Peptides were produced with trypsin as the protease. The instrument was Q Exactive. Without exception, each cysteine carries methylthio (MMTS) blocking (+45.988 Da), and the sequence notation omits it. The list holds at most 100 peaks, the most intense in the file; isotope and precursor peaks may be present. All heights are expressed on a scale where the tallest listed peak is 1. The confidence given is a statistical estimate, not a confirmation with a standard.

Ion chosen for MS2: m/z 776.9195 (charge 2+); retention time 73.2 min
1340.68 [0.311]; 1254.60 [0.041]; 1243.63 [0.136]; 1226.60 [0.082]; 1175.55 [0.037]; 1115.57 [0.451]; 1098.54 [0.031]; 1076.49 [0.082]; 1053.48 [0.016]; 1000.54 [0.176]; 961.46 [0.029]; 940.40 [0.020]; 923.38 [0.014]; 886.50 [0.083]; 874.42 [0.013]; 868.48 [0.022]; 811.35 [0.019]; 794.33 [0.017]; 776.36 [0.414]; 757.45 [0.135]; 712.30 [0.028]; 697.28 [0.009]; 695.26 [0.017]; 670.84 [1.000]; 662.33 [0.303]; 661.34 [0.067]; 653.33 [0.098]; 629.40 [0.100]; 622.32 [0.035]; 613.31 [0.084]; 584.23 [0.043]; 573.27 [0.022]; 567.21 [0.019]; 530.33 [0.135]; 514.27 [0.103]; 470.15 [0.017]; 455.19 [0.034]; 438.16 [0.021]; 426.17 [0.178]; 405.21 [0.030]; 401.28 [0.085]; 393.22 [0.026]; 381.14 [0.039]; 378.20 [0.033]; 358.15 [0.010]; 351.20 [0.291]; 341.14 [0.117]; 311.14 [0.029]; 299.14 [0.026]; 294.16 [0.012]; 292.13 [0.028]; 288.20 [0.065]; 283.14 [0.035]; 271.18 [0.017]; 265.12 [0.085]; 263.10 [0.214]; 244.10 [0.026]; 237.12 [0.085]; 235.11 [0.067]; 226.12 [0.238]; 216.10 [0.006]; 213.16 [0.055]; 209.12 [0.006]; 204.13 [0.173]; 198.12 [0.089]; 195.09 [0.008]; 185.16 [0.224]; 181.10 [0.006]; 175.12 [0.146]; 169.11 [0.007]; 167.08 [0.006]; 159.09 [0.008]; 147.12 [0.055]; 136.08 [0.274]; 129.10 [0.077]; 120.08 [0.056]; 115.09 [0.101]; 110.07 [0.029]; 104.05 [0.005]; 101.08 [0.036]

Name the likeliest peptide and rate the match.
VIPQDNEQVEIIR (99%)

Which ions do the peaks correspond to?
175.12 y1, 288.20 y2, 401.28 y3, 530.33 y4, 629.40 y5, 757.45 y6, 886.50 y7, 1000.54 y8, 1115.57 y9, 1243.63 y10, 622.32 y10^2+, 1340.68 y11, 670.84 y11^2+, 213.16 b2, 271.18 y2-17, 868.48 y7-18, 1098.54 y9-17, 1226.60 y10-17, 613.31 y10-18^2+, 662.33 y11-17^2+, 185.16 a2, 198.12 int PQ-28, 226.12 int PQ, 455.19 int PQDN, 584.23 int PQDNE

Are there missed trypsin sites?
It has none.

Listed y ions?
y1, y2, y3, y4, y5, y6, y7, y8, y9, y10 and y11.